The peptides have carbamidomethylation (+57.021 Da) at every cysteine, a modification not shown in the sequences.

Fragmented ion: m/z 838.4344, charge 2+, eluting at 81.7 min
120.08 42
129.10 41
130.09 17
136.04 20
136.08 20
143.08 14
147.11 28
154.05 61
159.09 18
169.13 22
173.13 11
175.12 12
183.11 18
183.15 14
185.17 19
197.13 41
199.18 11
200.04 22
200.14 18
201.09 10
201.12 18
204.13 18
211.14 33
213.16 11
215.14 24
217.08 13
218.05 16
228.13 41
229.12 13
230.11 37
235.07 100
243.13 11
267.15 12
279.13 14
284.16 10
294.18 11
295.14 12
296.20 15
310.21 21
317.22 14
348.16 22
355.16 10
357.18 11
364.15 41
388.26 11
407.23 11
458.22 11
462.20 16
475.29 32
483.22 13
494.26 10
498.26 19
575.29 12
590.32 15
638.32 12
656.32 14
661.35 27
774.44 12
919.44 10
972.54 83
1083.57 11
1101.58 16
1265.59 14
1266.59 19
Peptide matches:
* SM[Oxidation]INLEPTIADSALGK (almost certain, 99%)
PTMs: oxidation on M2 | Precursor error: +2.6 ppm | Bond coverage: 13 of 15 | Precursor neutral mass: 1674.854 Da
Annotation: {"147.11": "y1", "204.13": "y2", "317.22": "y3", "388.26": "y4", "475.29": "y5", "590.32": "y6", "661.35": "y7", "774.44": "y8", "972.54": "y10", "1101.58": "y11", "235.07": "b2", "348.16": "b3", "462.20": "b4", "575.29": "b5", "129.10": "y1-18", "130.09": "y1-17", "1083.57": "y11-18", "284.16": "b3-64", "357.18": "NLE internal", "498.26": "PTIAD internal"}

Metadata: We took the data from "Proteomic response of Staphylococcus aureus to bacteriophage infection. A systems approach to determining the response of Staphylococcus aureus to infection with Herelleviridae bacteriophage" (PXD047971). Source species: Staphylococcus aureus. Experimental condition: strain: SA191REV (sequence type 239); material: cells; medium: LB. Digest: trypsin. Data acquired on Q Exactive HF.